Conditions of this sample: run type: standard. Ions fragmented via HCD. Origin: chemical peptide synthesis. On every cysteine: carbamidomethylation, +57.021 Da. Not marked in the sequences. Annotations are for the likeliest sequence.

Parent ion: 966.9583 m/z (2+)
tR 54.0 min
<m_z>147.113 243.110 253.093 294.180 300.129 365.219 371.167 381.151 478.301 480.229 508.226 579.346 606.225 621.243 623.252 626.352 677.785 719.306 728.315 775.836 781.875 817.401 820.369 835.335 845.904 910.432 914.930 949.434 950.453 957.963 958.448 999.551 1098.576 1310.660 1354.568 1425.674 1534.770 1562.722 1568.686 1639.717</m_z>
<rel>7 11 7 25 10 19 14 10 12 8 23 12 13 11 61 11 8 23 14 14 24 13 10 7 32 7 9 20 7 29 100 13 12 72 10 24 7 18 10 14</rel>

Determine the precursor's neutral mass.
(m/z − 1.00728) × 2 = 1931.902 Da.

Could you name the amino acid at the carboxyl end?
Lysine (K)

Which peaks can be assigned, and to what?
y1 147.113 | y2 294.180 | y3 365.219 | y4 478.301 | y5 579.346 | y9 1098.576 | y11 1310.660 | y12 1425.674 | y13 2+ 781.875 | y14 2+ 817.401 | y15 2+ 845.904 | b2 243.110 | b3 300.129 | b4 371.167 | b5 508.226 | b6 623.252 | b8 835.335 | b11 2+ 621.243 | b12 1354.568 | b12 2+ 677.785 | b13 2+ 728.315 | b14 1568.686 | b15 1639.717 | b15 2+ 820.369 | b6-NH3 606.225 | b13-H2O 2+ 719.306 | b14-H2O 2+ 775.836 | a5 480.229 | parent-NH3 2+ 958.448 | int. HD 253.093 | int. GAHD 381.151

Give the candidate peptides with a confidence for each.
NQGAHDPDYENITLAFK 0.99

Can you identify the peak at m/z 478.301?
Peak at m/z 478.301, assigned y4: the last 4 residues (LAFK), charge 1+.

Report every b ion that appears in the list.
b2, b3, b4, b5, b6, b8, b11, b12, b13, b14 and b15.

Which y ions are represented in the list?
y1, y2, y3, y4, y5, y9, y11, y12, y13, y14 and y15.